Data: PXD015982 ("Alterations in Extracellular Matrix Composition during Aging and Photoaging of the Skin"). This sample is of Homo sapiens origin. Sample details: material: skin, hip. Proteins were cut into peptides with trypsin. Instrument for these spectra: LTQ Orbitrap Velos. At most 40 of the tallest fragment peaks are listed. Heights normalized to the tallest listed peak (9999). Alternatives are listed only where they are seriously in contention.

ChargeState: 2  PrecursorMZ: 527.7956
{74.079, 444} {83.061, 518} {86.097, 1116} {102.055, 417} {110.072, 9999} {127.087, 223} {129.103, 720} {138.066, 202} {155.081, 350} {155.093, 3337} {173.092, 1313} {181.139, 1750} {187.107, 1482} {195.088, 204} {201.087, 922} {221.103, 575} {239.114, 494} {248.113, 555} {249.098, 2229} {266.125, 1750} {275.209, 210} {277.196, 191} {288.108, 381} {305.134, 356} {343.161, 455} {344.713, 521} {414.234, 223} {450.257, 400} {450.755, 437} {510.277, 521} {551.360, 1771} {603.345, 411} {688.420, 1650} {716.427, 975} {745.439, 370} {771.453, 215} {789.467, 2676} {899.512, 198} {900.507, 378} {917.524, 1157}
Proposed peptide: HQTHGSLLR[Label:13C(6)], very high, 99%
PTMs: a heavy SILAC label on R9; Calculated mass: 1053.5775 Da; Precursor error: -0.8 ppm; Cleavages seen: 5 of 8; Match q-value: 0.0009; Protein match: Basement membrane-specific heparan sulfate proteoglycan core protein (HSPG2, P98160); Neutral mass: 1053.577 Da; Residues the ladder does not order: G5-L8
Labelled peaks:
m/z 86.097: imm. L/I
m/z 110.072: imm. H
m/z 181.139: y1
m/z 195.088: HG internal
m/z 221.103: TH-H2O internal
m/z 239.114: TH internal
m/z 248.113: b2-H2O
m/z 249.098: b2-NH3
m/z 266.125: b2
m/z 277.196: y2-NH3
m/z 344.713: y6^2+
m/z 450.257: y8-H2O^2+
m/z 450.755: y8-NH3^2+
m/z 551.360: y5
m/z 688.420: y6
m/z 771.453: y7-H2O
m/z 789.467: y7
m/z 899.512: y8-H2O
m/z 917.524: y8